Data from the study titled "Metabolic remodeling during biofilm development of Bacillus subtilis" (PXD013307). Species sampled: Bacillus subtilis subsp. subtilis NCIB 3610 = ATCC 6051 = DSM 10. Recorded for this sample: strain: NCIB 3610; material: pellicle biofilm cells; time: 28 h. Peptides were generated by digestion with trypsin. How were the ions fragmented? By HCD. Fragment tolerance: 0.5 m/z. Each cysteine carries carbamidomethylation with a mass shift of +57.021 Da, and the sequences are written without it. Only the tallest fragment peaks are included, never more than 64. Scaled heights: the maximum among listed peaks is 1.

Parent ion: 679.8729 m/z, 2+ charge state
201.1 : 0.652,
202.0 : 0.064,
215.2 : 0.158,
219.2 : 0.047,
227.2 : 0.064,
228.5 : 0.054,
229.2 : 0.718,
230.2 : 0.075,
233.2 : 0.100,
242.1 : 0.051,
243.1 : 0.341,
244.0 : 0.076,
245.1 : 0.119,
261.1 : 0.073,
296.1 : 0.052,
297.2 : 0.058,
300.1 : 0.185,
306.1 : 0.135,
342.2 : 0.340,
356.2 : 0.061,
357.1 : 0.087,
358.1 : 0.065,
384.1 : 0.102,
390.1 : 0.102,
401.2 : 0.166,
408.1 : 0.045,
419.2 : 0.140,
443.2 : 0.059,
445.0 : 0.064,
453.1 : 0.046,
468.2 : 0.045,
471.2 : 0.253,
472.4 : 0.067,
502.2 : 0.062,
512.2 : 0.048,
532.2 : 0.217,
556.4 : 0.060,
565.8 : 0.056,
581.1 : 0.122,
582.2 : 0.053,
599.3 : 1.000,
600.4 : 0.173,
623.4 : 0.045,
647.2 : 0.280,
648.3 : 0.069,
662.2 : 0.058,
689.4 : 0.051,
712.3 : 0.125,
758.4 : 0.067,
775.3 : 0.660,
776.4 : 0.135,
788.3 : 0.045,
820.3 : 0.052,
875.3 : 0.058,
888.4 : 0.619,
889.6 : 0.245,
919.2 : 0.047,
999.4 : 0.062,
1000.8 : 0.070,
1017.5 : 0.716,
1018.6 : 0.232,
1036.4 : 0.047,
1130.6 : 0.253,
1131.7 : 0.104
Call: DLLEIQDLIMR
Assignment confidence: 95%
Mods: none
Molecular formula: C59H103N15O19S
Calculated monoisotopic mass: 1357.7275 Da
Share of listed intensity explained: 58%
Bond coverage: 8 of 10
Assignments: 201.1 a2; 229.2 b2; 306.1 y2; 342.2 b3; 401.2 y3-H2O; 419.2 y3; 443.2 a4; 453.1 b4-H2O; 471.2 b4; 532.2 y4; 565.8 y9 2+; 647.2 y5; 648.3 y5 M+1; 712.3 b6; 758.4 y6-NH3; 775.3 y6; 776.4 y6 M+1; 888.4 y7; 999.4 y8-H2O; 1017.5 y8; 1018.6 y8 M+1; 1130.6 y9; 1131.7 y9 M+1